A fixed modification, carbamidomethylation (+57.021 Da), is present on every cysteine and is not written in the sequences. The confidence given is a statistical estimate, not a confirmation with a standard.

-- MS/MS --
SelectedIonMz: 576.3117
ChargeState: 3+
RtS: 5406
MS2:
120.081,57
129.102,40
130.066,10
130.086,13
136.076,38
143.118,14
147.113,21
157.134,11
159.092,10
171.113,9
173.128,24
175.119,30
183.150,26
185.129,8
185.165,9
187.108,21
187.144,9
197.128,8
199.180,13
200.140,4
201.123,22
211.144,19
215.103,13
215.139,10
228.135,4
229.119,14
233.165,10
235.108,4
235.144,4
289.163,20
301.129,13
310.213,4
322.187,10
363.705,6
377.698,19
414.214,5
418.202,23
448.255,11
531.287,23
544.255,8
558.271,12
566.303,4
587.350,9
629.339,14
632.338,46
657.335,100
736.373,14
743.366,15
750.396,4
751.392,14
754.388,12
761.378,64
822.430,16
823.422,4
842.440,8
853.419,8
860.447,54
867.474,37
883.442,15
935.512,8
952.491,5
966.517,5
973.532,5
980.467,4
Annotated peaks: 175.119 is y(1) +R | 289.163 is y(2) +N | 418.202 is y(3) +E | 531.287 is y(4) +L | 632.338 is y(5) +T | 761.378 is y(6) +E | 860.447 is y(7) +V | 973.532 is y(8) +I | 301.129 is b(2) +YH | 414.214 is b(3) +I | 558.271 is b(5) +SG | 657.335 is b(6) +V | 754.388 is b(7) +P | 377.698 is b(7) 2+ | 867.474 is b(8) +I | 743.366 is y(6)-H2O | 842.440 is y(7)-H2O | 736.373 is b(7)-H2O | 629.339 is a(6) | 173.128 is internal IS-CO | 183.150 is internal PI-CO | 187.144 is internal TL-CO | 197.128 is internal VP | 201.123 is internal IS | 211.144 is internal PI | 215.139 is internal TL | 229.119 is internal VE | 310.213 is internal VPI | 136.076 is imm(Y)
Hits:
#1 YHISGVPIVETLENR [confident, 99%]
Mods: none
Calculated monoisotopic mass: 1725.9050 Da
Precursor error: +4.8 ppm
Share of listed intensity explained: 63%
Bonds covered: 12 of 14
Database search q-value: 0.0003

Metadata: The protease here was trypsin.